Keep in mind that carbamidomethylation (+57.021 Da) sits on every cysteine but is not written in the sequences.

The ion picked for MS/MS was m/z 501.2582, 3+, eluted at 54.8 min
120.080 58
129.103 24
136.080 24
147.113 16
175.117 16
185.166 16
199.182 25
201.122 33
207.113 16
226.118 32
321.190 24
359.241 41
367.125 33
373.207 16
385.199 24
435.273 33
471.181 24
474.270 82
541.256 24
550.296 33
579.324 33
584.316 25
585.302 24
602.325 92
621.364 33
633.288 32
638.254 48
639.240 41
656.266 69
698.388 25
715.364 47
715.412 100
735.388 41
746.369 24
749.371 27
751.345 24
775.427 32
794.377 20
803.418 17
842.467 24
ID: QDTGANSILQDIAR
P(correct): 90%
Could also be: -
Elemental formula: C61H104N20O24 | Theoretical neutral mass: 1500.7532 Da | Explained intensity: 37% | Measured neutral mass: 1500.753 Da | Order not shown by the fragments: Q1-T3, G4-I8, I12-A13
Identified fragments:
- y1, 175.117
- y3, 359.241
- y4, 474.270
- y11++, 579.324
- y5-H2O, 584.316
- y5-NH3, 585.302
- y5, 602.325
- b7-H2O, 656.266
- y6-NH3, 698.388
- y6, 715.412

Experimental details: The biological material was derived from Cyprinus carpio. Recorded for this sample: material: skin mucus; treatment: Ichthyophthirius multifiliis exposure by cohabitation; time: 9 days post-exposure; group: exposed 9 days. Enzyme used for proteolysis: trypsin. Measurements were performed with TripleTOF 5600 as the instrument.